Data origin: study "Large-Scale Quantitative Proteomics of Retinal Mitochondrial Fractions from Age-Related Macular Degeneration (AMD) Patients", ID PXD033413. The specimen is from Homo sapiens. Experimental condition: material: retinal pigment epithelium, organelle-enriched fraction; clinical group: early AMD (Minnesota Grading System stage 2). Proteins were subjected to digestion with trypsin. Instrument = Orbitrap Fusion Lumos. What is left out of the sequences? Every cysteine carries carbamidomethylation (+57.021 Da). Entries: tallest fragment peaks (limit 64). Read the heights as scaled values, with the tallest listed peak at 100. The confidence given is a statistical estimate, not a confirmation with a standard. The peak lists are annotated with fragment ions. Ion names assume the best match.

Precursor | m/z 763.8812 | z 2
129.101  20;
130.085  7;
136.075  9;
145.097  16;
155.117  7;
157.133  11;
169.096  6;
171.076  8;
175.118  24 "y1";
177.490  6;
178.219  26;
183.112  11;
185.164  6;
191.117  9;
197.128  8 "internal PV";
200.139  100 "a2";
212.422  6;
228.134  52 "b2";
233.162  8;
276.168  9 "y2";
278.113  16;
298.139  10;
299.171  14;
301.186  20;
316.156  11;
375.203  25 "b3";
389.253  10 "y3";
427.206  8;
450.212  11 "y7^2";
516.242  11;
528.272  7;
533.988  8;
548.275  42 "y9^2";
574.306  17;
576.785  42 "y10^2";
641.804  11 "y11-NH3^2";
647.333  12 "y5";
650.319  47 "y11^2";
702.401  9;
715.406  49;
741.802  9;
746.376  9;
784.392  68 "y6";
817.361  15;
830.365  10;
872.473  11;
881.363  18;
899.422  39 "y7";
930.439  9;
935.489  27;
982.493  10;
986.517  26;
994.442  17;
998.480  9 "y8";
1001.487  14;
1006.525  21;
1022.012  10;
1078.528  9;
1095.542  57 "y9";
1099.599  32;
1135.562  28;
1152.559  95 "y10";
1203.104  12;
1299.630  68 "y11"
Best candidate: NLFGPVDHEELTR
P(correct): 99%
Modified residues: none; Formula: C67H103N19O22; Calculated mass: 1525.7525 Da; Backbone bonds with an ion: 10 of 12; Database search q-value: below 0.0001; Organism: Homo sapiens; Stretches of unproven order: N1-L2